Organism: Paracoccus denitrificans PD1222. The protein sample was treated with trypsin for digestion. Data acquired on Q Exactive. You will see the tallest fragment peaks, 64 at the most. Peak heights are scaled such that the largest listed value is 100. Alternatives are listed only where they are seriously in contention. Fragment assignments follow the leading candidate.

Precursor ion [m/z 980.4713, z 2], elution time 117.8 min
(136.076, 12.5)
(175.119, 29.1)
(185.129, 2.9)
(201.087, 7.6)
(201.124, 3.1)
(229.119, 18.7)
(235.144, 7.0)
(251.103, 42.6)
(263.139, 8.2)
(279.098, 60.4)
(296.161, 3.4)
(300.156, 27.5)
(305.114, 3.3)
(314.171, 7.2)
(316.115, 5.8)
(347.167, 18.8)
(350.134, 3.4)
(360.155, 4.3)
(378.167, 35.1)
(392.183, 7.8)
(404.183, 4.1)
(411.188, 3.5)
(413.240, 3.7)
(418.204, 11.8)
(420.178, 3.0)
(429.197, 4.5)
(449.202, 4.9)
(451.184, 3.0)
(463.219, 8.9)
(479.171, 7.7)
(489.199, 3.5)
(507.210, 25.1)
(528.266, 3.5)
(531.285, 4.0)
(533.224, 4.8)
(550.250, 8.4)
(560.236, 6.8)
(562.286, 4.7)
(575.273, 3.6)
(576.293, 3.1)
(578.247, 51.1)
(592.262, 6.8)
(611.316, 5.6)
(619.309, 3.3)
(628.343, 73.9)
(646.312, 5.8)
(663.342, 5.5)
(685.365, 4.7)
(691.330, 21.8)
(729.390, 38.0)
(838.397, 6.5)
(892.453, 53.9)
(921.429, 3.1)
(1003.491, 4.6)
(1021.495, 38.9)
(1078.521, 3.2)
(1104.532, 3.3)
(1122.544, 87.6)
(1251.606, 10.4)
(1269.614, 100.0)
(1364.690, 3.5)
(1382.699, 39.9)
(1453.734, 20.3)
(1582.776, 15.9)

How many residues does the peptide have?
Peptide length = 17 residues.

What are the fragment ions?
175.12 (y1) | 347.17 (y3) | 418.20 (y4) | 531.29 (y5) | 628.34 (y6) | 729.39 (y7) | 892.45 (y8) | 1021.50 (y9) | 1122.54 (y10) | 1269.61 (y11) | 1382.70 (y12) | 1453.73 (y13) | 1582.78 (y14) | 279.10 (b2) | 378.17 (b3) | 507.21 (b4) | 578.25 (b5) | 691.33 (b6) | 838.40 (b7) | 611.32 (y6-NH3) | 1003.49 (y9-H2O) | 1104.53 (y10-H2O) | 1251.61 (y11-H2O) | 1364.69 (y12-H2O) | 360.16 (b3-H2O) | 489.20 (b4-H2O) | 560.24 (b5-H2O) | 921.43 (b8-H2O) | 251.10 (a2) | 550.25 (a5) | 185.13 (int. AL) | 201.09 (int. EA) | 201.12 (int. VE-CO) | 229.12 (int. VE) | 235.14 (int. YV-CO) | 263.14 (int. YV) | 296.16 (int. EAL-H2O) | 300.16 (int. VEA) | 314.17 (int. EAL) | 392.18 (int. YVE) | 413.24 (int. VEAL) | 463.22 (int. YVEA) | 136.08 (immonium Y)

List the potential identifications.
DYVEALFTEYTPLAGDR, 0.99

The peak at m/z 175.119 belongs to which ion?
Identity of m/z 175.119: y1 - the last residue (R), charge 1+.

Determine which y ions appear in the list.
y1, y3, y4, y5, y6, y7, y8, y9, y10, y11, y12, y13 and y14.

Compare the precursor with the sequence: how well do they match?
Against the calculated m/z of 980.4704, the error is +1.0 ppm.

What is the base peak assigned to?
The identity of the m/z 1269.614 peak is y11: the last 11 residues (FTEYTPLAGDR), charge 1+.